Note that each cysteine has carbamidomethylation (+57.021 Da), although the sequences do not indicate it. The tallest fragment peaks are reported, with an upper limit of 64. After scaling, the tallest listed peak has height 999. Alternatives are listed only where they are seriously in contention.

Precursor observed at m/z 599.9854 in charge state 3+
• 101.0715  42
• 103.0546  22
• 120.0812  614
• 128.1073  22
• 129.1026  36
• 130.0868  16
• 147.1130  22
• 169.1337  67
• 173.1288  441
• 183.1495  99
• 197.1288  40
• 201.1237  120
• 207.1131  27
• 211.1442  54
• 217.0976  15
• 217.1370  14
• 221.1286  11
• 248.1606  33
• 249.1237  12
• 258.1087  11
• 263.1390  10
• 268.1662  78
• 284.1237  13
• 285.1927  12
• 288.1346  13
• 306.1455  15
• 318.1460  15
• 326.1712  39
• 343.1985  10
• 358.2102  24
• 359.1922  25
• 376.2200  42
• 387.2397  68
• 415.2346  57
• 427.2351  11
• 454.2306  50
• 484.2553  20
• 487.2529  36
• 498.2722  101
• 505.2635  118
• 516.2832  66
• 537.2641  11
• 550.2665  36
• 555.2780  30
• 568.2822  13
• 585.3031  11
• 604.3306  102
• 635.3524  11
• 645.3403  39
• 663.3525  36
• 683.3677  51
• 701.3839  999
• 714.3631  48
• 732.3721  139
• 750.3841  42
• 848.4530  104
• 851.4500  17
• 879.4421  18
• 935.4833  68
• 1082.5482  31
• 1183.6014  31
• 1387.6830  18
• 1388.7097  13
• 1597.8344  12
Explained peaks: 147.11 = y1, 248.16 = y2, 376.22 = y3, 505.26 = y4, 604.33 = y5, 701.38 = y6, 848.45 = y7, 935.48 = y8, 1082.55 = y9, 1183.60 = y10, 1387.68 = y12, 1597.83 = y14, 201.12 = b2, 129.10 = y1-H2O, 130.09 = y1-NH3, 358.21 = y3-H2O, 359.19 = y3-NH3, 487.25 = y4-H2O, 683.37 = y6-H2O, 173.13 = a2, 169.13 = internal VP-CO, 183.15 = internal PL-CO, 197.13 = internal VP, 211.14 = internal PL, 221.13 = internal FT-CO, 249.12 = internal FT, 258.11 = internal EQ, 268.17 = internal PLG, 288.13 = internal GFT-H2O, 306.15 = internal GFT, 326.17 = internal PVE, 415.23 = internal PLGF, 454.23 = internal PVEQ, 516.28 = internal PLGFT, 555.28 = internal PVEQT, 663.35 = internal PLGFTF, 101.07 = imm Q, 120.08 = imm F
Match: TVPLGFTFSFPVEQTK
Conf.: very high
Other contenders: nothing close
Molecular formula: C86H128N18O24
Matched intensity: 83%
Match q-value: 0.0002
Observed mass: 1796.934 Da

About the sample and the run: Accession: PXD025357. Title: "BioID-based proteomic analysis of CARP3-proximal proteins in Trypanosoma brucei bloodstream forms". Biological source: Trypanosoma brucei. Protease: trypsin. Instrument for these spectra: Q Exactive. Note that fragments of known charge are reported as if singly charged.